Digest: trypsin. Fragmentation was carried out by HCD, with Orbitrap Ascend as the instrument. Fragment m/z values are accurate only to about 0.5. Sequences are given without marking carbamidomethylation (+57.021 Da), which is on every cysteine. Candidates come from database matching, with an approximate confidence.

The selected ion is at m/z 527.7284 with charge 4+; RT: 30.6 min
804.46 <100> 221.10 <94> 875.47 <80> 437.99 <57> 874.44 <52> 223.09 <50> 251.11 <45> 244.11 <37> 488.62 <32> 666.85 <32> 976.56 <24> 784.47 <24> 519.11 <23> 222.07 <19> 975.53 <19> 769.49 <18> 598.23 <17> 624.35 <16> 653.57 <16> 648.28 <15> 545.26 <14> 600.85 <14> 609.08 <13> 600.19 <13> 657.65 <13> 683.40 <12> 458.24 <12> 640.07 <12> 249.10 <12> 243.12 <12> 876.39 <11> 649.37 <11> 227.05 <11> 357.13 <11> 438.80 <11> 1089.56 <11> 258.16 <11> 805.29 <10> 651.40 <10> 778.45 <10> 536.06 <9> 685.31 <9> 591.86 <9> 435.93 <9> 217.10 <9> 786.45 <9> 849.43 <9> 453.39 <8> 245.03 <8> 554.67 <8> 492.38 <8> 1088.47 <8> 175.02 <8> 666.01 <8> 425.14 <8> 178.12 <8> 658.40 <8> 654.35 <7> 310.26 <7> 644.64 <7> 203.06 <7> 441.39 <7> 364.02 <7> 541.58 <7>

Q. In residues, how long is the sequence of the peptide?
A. It has 19 residues.

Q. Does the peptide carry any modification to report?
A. Reportable modification: yes; a heavy SILAC label on R19.

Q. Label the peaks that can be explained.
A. 453.39: y3 +HMR[Label:13C(6)15N(4)] | 849.43: y6 +HCV | 425.14: y6^2 | 554.67: y9^2 +TTG | 598.23: y10^2 +S | 786.45: y13^2 +TFQ | 591.86: y16^3 +GGS | 221.10: b2 +YG | 203.06: b2-H2O

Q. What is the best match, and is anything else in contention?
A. YGDGGSTFQSTTGHCVHMR[Label:13C(6)15N(4)] 0.99

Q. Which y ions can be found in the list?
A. y3, y6, y9, y10, y13 and y16.

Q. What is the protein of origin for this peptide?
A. Heterogeneous nuclear ribonucleoprotein H (HNRNPH1, P31943), residues 276 to 294.